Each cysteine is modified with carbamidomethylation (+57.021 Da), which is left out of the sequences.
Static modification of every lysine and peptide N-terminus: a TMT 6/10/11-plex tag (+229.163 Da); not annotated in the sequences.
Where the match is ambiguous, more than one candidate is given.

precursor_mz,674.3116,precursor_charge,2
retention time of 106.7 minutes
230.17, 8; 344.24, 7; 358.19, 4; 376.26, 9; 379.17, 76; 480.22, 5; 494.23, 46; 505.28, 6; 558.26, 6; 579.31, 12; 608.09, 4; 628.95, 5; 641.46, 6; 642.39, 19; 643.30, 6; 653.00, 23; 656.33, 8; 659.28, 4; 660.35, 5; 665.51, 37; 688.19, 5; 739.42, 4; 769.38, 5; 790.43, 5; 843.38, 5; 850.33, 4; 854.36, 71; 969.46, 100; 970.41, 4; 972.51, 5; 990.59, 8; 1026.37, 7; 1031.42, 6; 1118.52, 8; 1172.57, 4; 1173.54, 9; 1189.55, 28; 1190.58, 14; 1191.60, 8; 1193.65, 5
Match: SYVCDDGFR
How sure: 0.99
Elemental formula: C55[13C]4H87N14[15N]O19S | Mass error: -3.1 ppm | Share of listed intensity explained: 66% | Bond coverage: 8 of 8 | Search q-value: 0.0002 | Measured neutral mass: 1346.609 Da | Cleavage: one end was not made by the enzyme | Order not shown by the fragments: none
Fragment annotation: 379.17 = y3 +GFR, 494.23 = y4 +D, 769.38 = y6 +CD, 1031.42 = y8 +YV, 480.22 = b2 +SY, 579.31 = b3 +V, 739.42 = b4 +C, 854.36 = b5 +D, 969.46 = b6 +D, 1026.37 = b7 +G, 1173.54 = b8 +F, 376.26 = y6-H2O^2, 850.33 = y7-H2O, 665.51 = prec-H2O^2, 970.41 = b6 isotope

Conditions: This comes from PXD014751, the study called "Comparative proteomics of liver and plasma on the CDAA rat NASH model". The sample was sourced from Rattus norvegicus. The sample: strain: Han Wistar (RjHan:WI); time: 12 weeks on diet; diet: CDAA and CSAA animals mixed in one TMT plex. Peptides were produced with trypsin as the protease. MS instrument: Orbitrap Fusion Lumos | fragmentation: CID. The fragment scans are low resolution (about ±0.5 m/z).